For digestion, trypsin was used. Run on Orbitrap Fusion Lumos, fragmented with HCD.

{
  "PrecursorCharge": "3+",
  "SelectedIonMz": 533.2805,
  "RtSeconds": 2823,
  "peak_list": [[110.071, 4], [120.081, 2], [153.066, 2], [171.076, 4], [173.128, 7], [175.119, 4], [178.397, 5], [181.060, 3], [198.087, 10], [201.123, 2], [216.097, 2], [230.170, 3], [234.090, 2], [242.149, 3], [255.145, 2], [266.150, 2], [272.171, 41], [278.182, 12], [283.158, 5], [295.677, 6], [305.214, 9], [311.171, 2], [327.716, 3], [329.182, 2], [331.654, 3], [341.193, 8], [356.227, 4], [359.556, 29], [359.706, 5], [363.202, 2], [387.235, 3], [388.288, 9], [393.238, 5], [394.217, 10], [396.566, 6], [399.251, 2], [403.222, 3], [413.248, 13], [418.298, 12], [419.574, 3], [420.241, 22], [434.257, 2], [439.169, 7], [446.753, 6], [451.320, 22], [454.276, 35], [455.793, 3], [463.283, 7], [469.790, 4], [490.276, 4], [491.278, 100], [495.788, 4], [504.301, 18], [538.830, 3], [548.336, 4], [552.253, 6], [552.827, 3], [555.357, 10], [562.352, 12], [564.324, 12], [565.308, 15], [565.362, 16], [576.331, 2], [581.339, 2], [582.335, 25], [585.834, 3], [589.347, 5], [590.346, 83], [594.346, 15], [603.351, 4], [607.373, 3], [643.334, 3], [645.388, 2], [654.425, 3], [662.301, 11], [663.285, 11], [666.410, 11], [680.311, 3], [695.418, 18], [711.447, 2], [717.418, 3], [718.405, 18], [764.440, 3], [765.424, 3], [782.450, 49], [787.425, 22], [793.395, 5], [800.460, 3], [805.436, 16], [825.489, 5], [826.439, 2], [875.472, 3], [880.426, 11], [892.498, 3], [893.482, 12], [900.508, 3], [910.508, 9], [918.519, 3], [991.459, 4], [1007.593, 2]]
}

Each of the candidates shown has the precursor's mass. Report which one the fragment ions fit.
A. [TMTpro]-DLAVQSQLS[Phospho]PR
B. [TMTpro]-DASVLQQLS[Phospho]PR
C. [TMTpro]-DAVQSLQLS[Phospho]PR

C fits best.

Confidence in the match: confident, 99%
Assignments: SL-CO internal = 173.128, y1 = 175.119, QS-H2O internal = 198.087, SL internal = 201.123, QS internal = 216.097, LQ internal = 242.149, y2-NH3 = 255.145, y2 = 272.171, cleaved tag = 305.214, QSL-H2O internal = 311.171, QSL internal = 329.182, y5-H2O^2 = 331.654, y3-H3PO4 = 341.193, b1 = 420.241, y3 = 439.169, y4-H3PO4 = 454.276, a2 = 463.283, b2 = 491.278, y4 = 552.253, a3 = 562.352, y5-H3PO4 = 582.335, b3 = 590.346, y5-H2O = 662.301, y5-NH3 = 663.285, y5 = 680.311, y6-H3PO4 = 695.418, b4 = 718.405, y7-H3PO4 = 782.450, b5-H2O = 787.425, y6 = 793.395, b5 = 805.436, y7 = 880.426, b6-H2O = 900.508, y8-H3PO4 = 910.508, b6 = 918.519, y8-NH3 = 991.459